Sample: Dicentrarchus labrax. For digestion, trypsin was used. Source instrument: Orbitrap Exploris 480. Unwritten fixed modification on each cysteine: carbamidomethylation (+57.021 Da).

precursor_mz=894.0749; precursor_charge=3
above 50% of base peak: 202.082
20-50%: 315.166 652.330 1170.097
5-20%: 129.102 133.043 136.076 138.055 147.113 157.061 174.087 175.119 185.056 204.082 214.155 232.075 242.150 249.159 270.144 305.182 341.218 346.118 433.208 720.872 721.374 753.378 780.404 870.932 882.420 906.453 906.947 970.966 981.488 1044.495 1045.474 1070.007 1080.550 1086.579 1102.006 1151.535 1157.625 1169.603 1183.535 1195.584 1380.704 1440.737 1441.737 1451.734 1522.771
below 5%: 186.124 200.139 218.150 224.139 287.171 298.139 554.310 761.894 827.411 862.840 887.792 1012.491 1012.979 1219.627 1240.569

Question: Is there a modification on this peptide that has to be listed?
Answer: Yes, this peptide carries oxidation on M6.

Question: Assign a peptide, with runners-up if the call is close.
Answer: SNLYDM[Oxidation]EASMAAGKDVVETPSYSAK [99%]

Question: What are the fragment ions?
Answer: 147.113 -> y1, 218.150 -> y2, 305.182 -> y3, 652.330 -> y6, 753.378 -> y7, 882.420 -> y8, 981.488 -> y9, 1080.550 -> y10, 1195.584 -> y11, 1380.704 -> y13, 1451.734 -> y14, 1522.771 -> y15, 761.894 -> y15^2, 827.411 -> y16^2, 870.932 -> y17^2, 906.453 -> y18^2, 970.966 -> y19^2, 1044.495 -> y20^2, 1102.006 -> y21^2, 1183.535 -> y22^2, 202.082 -> b2, 315.166 -> b3, 129.102 -> y1-18, 200.139 -> y2-18, 1012.491 -> y20-64^2, 1151.535 -> y22-64^2, 185.056 -> b2-17, 298.139 -> b3-17, 174.087 -> a2, 287.171 -> a3, 186.124 -> int GK, 136.076 -> imm(Y)
Probable co-eluting peptide: CANPGEASSYYAVAVVK [z=2] - 232.075 -> b2, 346.118 -> b3, 1086.579 -> y10, 1157.625 -> y11, 1440.737 -> y14